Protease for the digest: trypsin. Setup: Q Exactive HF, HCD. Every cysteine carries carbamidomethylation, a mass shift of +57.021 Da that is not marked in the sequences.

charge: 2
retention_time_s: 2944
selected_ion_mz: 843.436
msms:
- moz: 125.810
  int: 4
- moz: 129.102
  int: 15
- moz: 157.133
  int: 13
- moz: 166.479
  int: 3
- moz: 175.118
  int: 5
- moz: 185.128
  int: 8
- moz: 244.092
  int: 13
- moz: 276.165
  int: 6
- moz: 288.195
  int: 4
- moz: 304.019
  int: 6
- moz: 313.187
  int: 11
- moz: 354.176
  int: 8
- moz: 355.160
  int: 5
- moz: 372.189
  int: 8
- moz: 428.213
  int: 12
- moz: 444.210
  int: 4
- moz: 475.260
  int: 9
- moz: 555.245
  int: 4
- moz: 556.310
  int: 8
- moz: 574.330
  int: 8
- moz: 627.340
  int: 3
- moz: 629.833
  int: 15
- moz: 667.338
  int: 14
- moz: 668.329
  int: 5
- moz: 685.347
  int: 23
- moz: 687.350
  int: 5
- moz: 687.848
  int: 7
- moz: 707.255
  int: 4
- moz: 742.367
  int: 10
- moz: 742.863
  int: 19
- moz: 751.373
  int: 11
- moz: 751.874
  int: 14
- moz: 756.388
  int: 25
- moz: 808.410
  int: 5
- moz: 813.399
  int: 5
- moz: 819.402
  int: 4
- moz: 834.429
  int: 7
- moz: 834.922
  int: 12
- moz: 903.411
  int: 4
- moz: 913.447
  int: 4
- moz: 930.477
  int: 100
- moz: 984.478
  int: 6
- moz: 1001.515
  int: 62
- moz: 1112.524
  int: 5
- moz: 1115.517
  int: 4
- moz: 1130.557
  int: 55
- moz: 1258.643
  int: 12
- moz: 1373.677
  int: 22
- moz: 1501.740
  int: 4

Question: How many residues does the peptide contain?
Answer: It contains 15 residues.

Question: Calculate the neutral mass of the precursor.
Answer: It is 1684.857 Da, since (m/z − 1.00728) × 2 gives that value.

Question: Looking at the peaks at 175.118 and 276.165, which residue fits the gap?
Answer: The match is threonine (T): gap 101.047, residue mass 101.048.

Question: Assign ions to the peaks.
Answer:
930.48,y8
1001.52,y9
1130.56,y10
756.39,b7
685.35,b6
1373.68,y12
742.86,y13-NH3²⁺
629.83,y11²⁺
667.34,b6-H2O
751.87,y13²⁺ iso1
157.13,a2
244.09,internal-QD
1258.64,y11
428.21,b4
834.92,parent-NH3²⁺
313.19,b3
751.37,y13²⁺
742.37,y13-H2O²⁺
475.26,y4
185.13,b2
556.31,b5
372.19,internal-QDK
574.33,y5
687.85,y12²⁺ iso1
834.43,parent-H2O²⁺
984.48,b9
276.17,y2
1112.52,b10
175.12,y1
687.35,y12²⁺
668.33,b6-NH3
913.45,y8-NH3
1501.74,y13
444.21,internal-DKQ(+0.98)A

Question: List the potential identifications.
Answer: AIQDKQ(+0.98)APMQVAQTR
Confidence: 99%

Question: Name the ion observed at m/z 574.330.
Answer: m/z 574.330 is assigned as y5, that is, the last 5 residues (VAQTR), charge 1+.

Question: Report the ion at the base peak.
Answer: m/z 930.477 is due to y8, that is, the last 8 residues (PMQVAQTR), charge 1+.

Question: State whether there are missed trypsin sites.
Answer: 1, located after K5.